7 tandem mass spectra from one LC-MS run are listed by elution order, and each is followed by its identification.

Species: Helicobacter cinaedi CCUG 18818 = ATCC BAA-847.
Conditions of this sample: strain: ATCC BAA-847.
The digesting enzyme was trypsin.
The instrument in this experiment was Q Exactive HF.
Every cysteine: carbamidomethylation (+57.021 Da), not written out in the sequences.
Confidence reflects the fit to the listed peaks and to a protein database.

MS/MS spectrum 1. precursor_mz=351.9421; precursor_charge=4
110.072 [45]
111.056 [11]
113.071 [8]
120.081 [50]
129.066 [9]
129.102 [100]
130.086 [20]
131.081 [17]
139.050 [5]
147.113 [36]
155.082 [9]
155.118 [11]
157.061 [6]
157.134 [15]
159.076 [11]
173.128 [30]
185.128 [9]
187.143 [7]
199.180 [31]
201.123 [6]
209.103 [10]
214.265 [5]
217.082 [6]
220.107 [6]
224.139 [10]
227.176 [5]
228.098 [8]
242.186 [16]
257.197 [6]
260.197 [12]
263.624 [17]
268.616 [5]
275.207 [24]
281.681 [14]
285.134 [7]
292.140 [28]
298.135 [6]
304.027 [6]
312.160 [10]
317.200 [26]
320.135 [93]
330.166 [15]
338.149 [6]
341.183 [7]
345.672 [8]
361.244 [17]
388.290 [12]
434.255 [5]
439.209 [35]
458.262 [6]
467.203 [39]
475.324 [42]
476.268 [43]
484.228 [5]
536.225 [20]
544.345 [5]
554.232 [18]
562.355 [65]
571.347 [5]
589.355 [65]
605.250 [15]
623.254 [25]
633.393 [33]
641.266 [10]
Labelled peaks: y1 147.113; y2 275.207; y3 388.290; y4 475.324; y5 562.355; y5^2 281.681; y6 633.393; y6^2 317.200; b3 338.149; y1-18 129.102; y1-17 130.086; y2-18 257.197; y5-18 544.345; b3-18 320.135; b4-18 467.203; b5-18 554.232; b6-18 641.266; int AS-28 131.081; int LA-28 157.134; int AS 159.076; int SL-28 173.128; int LA 185.128; int SL 201.123; int AH 209.103; int LK 242.186; int HF 285.134; immonium H 110.072; immonium F 120.081
Best match: EAHFSSLASSLKK
Confidence: 99%
Monoisotopic mass: 1403.7409 Da; Share of listed intensity explained: 61%

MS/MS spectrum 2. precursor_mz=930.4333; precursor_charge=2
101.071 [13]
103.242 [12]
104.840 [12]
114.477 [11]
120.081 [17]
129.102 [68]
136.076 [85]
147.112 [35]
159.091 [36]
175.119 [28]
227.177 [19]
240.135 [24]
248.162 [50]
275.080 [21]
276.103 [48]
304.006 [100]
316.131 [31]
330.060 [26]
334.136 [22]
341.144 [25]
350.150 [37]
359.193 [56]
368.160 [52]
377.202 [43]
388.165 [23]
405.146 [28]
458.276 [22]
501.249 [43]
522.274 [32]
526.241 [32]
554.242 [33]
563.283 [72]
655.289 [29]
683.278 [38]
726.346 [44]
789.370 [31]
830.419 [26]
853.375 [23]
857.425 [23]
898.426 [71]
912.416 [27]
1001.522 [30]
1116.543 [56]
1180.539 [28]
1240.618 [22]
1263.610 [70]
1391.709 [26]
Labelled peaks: y1 175.119; y4 522.274; y7 853.375; b2 276.103; b3 405.146; y4-64 458.276; b3-64 341.144; immonium Q 101.071; immonium F 120.081
Best match: M(+15.99)QEKFDVISEDSIM(+15.99)R
Confidence: 90%
Monoisotopic mass: 1858.8441 Da; Share of listed intensity explained: 14%

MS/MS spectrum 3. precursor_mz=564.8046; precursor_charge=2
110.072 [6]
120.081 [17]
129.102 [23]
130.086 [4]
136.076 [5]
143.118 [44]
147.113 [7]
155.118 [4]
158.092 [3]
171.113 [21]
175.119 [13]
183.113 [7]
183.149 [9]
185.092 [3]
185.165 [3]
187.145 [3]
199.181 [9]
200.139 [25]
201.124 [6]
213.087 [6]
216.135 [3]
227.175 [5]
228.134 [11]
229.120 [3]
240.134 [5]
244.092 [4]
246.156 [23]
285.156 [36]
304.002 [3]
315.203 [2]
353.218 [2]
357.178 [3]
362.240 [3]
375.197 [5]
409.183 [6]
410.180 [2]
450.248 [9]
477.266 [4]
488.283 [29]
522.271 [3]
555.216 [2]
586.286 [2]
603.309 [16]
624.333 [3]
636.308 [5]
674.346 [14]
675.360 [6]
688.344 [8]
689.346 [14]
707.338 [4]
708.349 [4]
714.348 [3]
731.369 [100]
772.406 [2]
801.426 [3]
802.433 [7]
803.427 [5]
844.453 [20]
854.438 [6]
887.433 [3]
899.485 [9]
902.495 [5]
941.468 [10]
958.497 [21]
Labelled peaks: y1 175.119; y2 246.156; y3 375.197; y4 488.283; y5 603.309; y6 674.346; y7 731.369; y8 844.453; y9 958.497; b2 171.113; b3 285.156; y1-17 158.092; y5-17 586.286; y7-17 714.348; y9-17 941.468; a2 143.118; int IN-28 200.139; int DI-28 201.124; int IN 228.134; int DI 229.120; int GAD 244.092; int LGAD 357.178
Best match: GINLGADIEAR
Confidence: 99%
Monoisotopic mass: 1127.5935 Da; Share of listed intensity explained: 63%

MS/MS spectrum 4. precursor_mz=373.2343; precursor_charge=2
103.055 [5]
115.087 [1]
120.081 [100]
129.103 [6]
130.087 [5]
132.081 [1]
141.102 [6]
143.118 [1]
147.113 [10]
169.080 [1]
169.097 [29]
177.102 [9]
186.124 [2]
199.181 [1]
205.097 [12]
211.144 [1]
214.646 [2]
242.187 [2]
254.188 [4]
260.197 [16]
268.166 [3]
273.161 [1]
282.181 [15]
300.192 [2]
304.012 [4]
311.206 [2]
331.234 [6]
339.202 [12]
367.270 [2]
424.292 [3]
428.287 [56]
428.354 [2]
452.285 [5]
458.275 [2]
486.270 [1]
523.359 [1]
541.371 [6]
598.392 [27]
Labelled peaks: y1 147.113; y2 260.197; y3 331.234; y4 428.287; y4^2 214.646; y5 541.371; y6 598.392; b2 205.097; b5 486.270; y1-18 129.103; y1-17 130.087; y2-18 242.187; a2 177.102; a5 458.275; int PA-28 141.102; int PA 169.097; int LP 211.144; int GLP 268.166; int LPA 282.181; int GLPA 339.202; immonium F 120.081
Best match: FGLPAIK
Confidence: 99%
Monoisotopic mass: 744.4534 Da; Share of listed intensity explained: 89%

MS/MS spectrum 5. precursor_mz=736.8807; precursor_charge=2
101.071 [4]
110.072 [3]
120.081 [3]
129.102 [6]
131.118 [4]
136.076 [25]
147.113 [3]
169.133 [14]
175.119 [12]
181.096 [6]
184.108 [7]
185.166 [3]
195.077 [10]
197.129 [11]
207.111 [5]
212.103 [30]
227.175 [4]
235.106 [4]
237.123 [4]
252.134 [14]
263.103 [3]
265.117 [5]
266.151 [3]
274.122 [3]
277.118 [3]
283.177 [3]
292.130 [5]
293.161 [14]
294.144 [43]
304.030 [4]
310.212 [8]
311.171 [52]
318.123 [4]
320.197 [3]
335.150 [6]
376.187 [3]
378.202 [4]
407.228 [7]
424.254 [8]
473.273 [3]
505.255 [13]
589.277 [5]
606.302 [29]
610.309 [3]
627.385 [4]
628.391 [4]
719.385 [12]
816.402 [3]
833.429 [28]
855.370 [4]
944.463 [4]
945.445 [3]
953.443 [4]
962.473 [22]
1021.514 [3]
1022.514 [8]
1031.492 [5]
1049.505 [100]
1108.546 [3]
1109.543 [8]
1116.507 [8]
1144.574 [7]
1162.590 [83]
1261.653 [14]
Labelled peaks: y1 175.119; y2 335.150; y4 505.255; y5 606.302; y6 719.385; y7 833.429; y8 962.473; y9 1049.505; y10 1162.590; y11 1261.653; b2 212.103; b3 311.171; b4 424.254; y2-17 318.123; y5-17 589.277; y7-17 816.402; y8-18 944.463; y8-17 945.445; y9-18 1031.492; y10-18 1144.574; b2-17 195.077; b3-18 293.161; b3-17 294.144; b4-17 407.228; a2 184.108; a3 283.177; int PV-28 169.133; int PV 197.129; int LC 274.122; int PVL 310.212
Best match: NPVLSENITGLCR
Confidence: 99%
Monoisotopic mass: 1471.7453 Da; Share of listed intensity explained: 76%

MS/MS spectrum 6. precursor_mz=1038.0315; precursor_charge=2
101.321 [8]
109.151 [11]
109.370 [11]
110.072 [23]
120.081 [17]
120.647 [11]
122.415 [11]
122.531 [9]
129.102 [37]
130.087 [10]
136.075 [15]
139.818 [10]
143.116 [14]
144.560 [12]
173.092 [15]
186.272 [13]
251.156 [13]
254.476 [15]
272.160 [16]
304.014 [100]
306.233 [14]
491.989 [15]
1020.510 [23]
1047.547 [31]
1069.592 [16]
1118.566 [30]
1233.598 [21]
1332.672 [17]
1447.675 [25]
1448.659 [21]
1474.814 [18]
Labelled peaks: y9 1047.547; y10 1118.566; y11 1233.598; y12 1332.672; y13 1447.675; b2 173.092; b3 272.160; immonium F 120.081
Best match: TAVDKIDVDAPNWSFVAAR
Confidence: 90%
Monoisotopic mass: 2074.0484 Da; Share of listed intensity explained: 29%

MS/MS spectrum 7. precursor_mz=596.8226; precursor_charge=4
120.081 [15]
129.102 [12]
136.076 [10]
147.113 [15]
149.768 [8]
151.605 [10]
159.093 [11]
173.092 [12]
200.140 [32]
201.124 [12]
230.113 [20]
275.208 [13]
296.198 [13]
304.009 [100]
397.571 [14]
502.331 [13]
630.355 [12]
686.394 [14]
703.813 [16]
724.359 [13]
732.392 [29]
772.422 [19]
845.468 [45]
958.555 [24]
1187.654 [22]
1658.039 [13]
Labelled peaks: y1 147.113; y2 275.208; y4 502.331; y6 732.392; y7 845.468; y8 958.555; y10 1187.654; y12^2 686.394; y14^2 772.422; y1-18 129.102; b7-18 724.359; a2 200.140; int AT 173.092; int TQ 230.113
Best match: NLLQDSAVGDIATQLIDDNIKK
Confidence: 90%
Monoisotopic mass: 2383.2595 Da; Share of listed intensity explained: 55%